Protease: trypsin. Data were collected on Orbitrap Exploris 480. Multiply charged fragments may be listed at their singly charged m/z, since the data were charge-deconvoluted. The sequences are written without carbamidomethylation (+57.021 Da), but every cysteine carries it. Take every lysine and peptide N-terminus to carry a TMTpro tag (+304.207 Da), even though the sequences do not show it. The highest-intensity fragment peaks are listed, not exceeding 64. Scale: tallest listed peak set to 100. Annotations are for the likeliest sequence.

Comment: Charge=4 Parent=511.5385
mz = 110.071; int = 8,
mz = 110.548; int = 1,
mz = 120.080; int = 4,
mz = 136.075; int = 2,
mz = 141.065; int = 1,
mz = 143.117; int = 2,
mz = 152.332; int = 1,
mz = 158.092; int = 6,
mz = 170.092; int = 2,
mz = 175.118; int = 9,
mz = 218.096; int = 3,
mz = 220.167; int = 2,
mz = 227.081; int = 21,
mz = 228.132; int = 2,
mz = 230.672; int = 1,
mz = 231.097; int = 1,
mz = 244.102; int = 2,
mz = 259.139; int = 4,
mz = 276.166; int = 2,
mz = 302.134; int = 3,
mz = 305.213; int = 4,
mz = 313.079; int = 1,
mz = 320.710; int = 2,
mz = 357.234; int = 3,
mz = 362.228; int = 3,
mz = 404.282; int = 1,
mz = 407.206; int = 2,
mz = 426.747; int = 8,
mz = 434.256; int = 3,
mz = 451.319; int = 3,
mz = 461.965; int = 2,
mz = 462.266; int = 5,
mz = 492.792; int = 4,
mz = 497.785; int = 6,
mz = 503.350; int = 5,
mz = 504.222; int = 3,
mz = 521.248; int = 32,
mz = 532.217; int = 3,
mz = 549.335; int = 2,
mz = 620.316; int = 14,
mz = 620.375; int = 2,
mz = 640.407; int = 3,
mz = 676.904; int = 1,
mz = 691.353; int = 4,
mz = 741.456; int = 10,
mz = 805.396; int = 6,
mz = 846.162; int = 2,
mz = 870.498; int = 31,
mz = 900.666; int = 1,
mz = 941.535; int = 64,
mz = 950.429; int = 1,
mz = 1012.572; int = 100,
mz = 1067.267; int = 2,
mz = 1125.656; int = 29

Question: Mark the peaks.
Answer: 175.12: y1, 276.17: y2, 407.21: y3, 521.25: y4, 620.32: y5, 691.35: y6, 805.40: y7, 404.28: b1, 503.35: b2, 640.41: b3, 320.71: b3 2+, 741.46: b4, 870.50: b5, 941.54: b6, 1012.57: b7, 1125.66: b8, 158.09: y1-NH3, 259.14: y2-NH3, 504.22: y4-NH3, 362.23: b4-H2O 2+, 426.75: b5-H2O 2+, 462.27: b6-H2O 2+, 497.79: b7-H2O 2+, 228.13: int(IN), 231.10: int(TE), 302.13: int(TEA), 110.07: Imm-H, 305.21: tag ion

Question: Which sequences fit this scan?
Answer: VVHTEAALINAVNMTR
Certainty: 99%

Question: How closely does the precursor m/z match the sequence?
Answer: The expected m/z is 511.5390, making the error -0.9 ppm.

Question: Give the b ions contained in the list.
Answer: b1, b2, b3, b4, b5, b6, b7 and b8.